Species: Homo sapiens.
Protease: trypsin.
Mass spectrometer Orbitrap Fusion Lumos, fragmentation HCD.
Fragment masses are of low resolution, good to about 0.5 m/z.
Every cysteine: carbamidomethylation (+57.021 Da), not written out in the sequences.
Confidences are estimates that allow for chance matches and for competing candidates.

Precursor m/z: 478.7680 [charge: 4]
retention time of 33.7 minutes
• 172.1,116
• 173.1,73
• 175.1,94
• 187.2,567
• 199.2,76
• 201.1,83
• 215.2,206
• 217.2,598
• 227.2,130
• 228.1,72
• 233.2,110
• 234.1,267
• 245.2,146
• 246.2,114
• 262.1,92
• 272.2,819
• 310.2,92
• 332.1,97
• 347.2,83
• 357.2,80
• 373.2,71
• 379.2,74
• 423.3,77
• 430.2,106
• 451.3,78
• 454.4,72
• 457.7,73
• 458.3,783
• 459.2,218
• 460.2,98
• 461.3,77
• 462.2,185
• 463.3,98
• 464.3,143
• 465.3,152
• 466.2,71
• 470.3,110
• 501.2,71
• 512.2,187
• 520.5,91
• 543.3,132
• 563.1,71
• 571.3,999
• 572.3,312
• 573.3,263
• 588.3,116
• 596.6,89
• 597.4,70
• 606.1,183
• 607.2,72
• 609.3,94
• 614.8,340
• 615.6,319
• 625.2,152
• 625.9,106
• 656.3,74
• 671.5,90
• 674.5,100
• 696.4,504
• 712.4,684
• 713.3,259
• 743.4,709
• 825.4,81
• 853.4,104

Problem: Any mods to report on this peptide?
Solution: No, nothing to report.

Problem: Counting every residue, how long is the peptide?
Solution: It has 17 residues.

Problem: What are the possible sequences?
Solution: ARTEIISTDNHTLLTVK
P(correct): 99%

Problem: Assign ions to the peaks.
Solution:
  347.2 y3
  430.2 a4
  454.4 y8-H2O++
  458.3 b4
  459.2 b4 iso1
  571.3 b5 or y10++
  614.8 y11++
  671.5 y12++
  674.5 y6

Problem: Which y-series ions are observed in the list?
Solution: y3, y6, y11 and y12.